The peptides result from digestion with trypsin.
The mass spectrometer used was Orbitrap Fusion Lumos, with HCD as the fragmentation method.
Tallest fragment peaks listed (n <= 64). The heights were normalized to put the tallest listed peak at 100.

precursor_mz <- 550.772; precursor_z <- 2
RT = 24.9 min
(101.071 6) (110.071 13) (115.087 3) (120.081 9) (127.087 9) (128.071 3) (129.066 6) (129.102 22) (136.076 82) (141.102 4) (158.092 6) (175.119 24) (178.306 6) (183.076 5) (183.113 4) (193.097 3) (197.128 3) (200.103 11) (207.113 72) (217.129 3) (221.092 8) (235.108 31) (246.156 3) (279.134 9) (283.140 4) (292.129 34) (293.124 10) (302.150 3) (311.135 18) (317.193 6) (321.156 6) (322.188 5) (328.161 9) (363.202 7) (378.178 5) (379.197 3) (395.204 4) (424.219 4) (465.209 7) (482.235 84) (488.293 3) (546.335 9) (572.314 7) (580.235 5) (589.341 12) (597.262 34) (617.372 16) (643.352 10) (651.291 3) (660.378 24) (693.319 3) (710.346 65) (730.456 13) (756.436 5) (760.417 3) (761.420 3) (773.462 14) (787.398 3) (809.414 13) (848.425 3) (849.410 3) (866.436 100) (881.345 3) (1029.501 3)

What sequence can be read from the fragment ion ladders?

The 2+ precursor ion, m/z 550.772, has neutral mass 1099.529 Da.

y-ion ladder, read starting at the C-terminus, from H2O plus a proton (19.018):
y1 175.119: +156.101 = R
y3 395.204: +220.085 = a gap (could be G + Y, in either order)
y4 482.235: +87.031 = S
y5 597.262: +115.027 = D
y6 710.346: +113.084 = L/I
y7 809.414: +99.068 = V
y8 866.436: +57.022 = G
y9 1029.501: +163.065 = Y
What is left from the last y ion to MH+: 71.04 = A

Starting from a proton (1.007), the b series reads from the N-terminus:
b2 235.108: +234.101 = a gap (could be A + Y, or F + S, or H + P, in either order)
b3 292.129: +57.021 = G

The steps fix AYGVLDS[220.085]R, where a mass stands for residues that they leave open. L stands for leucine or isoleucine, which have the same mass.

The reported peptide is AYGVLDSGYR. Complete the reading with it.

220.085: GY, 220.085 by calculation
The whole peptide comes to 1099.530 Da, against 1099.529 measured.

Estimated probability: 99%
Ions assigned: imm Y (136.076), y1-17 (158.092), y1 (175.119), internal YG-28 (193.097), a2 (207.113), internal YG (221.092), b2 (235.108), b3 (292.129), y2-17 (321.156), y3-17 (378.178), y3 (395.204), y4-17 (465.209), y4 (482.235), y5-17 (580.235), y5 (597.262), y6-17 (693.319), y6 (710.346), y7 (809.414), y8-18 (848.425), y8-17 (849.410), y8 (866.436), y9 (1029.501)